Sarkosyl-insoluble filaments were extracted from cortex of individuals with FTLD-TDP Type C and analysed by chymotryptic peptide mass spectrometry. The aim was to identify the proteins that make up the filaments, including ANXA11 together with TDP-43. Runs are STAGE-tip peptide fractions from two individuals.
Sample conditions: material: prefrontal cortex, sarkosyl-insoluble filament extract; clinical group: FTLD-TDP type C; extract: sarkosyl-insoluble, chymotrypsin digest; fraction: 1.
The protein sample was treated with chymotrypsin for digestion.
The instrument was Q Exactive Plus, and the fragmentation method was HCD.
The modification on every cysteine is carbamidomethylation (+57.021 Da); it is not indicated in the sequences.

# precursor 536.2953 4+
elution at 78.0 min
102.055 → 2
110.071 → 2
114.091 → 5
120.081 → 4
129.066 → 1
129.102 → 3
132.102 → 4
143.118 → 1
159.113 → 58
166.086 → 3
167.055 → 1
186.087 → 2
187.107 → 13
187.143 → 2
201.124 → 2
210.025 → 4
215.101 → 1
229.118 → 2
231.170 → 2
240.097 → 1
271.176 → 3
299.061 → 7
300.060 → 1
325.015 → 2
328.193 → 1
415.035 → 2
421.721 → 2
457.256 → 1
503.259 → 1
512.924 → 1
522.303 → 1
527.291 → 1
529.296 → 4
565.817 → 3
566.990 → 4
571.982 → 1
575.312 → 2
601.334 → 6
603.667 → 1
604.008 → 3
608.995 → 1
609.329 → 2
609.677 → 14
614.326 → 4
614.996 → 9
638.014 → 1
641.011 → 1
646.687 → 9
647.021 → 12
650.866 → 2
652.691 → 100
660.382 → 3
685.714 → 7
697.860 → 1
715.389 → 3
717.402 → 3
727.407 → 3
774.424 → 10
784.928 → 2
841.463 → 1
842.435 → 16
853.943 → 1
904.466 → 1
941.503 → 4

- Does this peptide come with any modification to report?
  The answer is no.

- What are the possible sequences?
  1. SVEQIREVASGAARIRGETL: 99%

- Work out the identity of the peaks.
  102.055 → E immonium
114.091 → y1-H2O
129.066 → int GA
132.102 → y1
159.113 → a2
187.107 → b2
201.124 → int VE-CO
229.118 → int VE
421.721 → b7++
522.303 → y10++
527.291 → int EQIR
529.296 → y15+++
565.817 → y11++
566.990 → y16+++
575.312 → y5
601.334 → y12++
609.677 → y17+++
650.866 → y13++
652.691 → y18+++
685.714 → y19+++
715.389 → y14++
784.928 → y15-NH3++
841.463 → y16-NH3++
842.435 → b7
941.503 → b8

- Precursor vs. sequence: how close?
  The deviation from the calculated m/z of 536.2961 is -1.5 ppm.

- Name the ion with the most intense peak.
  The annotation at m/z 652.691 is y18+++, which stands for the last 18 residues (EQIREVASGAARIRGETL), charge 3+.

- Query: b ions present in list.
  b2, b7 and b8.

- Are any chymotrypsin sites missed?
  It has none.